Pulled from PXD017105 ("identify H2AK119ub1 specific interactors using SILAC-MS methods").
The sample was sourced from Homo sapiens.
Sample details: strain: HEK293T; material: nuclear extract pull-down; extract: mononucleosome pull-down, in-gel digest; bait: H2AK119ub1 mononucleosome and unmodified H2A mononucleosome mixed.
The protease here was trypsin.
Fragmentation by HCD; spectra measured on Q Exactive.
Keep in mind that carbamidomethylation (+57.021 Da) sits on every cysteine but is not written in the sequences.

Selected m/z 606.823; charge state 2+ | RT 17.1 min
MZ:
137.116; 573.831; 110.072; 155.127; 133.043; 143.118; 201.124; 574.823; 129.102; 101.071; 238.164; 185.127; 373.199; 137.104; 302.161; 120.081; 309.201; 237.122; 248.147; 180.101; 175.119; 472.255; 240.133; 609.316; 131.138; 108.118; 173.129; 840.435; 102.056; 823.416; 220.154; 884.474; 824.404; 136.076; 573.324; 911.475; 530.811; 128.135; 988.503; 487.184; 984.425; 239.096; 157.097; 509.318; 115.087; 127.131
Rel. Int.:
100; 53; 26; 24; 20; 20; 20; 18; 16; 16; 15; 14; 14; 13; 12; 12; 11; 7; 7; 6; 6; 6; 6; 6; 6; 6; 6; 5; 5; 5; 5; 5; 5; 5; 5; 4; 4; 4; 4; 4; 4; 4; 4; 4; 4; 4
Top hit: K[Label:13C(6)15N(2)]QNNFSLAM[Oxidation]K[Label:13C(6)15N(2)] (moderate)
Measured neutral mass: 1211.631 Da
Assigned peaks: y1 +K[Label:13C(6)15N(2)] = 155.13 | y2 +M[Oxidation] = 302.16 | y3 +A = 373.20 | y5 +SL = 573.32 | b7 = 840.44 | b8 +A = 911.48 | y1-18 = 137.12 | y2-64 = 238.16 | y3-64 = 309.20 | y5-64 = 509.32 | y8-64 = 884.47 | b2-17 = 248.15 | b7-17 = 823.42 | precursor-64^2 = 574.82 | immonium Q = 101.07 | immonium F = 120.08